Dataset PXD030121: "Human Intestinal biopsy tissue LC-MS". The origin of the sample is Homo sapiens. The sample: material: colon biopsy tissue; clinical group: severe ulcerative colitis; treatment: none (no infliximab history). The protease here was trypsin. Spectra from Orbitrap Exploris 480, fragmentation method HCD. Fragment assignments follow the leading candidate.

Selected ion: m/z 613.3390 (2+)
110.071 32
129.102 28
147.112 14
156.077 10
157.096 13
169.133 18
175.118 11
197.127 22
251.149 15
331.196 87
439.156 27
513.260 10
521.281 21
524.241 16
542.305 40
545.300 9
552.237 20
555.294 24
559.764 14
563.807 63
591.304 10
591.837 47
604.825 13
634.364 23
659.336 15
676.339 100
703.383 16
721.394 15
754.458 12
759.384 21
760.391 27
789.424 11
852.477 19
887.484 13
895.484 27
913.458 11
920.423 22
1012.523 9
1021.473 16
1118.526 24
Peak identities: 129.102 [y1-H2O], 147.112 [y1], 169.133 [a2], 197.127 [b2], 331.196 [y3], 555.294 [y10-NH3^2], 563.807 [y10^2], 604.825 [p-NH3^2], 759.384 [y7], 895.484 [b8], 913.458 [y8-NH3], 1012.523 [y9-NH3]
Proposed sequence: VPVK(+43.01)DVVDPSK
Posterior probability: 40%
Close rivals: (+43.01)-VPVKDVVDPSK, 5%; other, 55%
The doubt is over which residue is modified.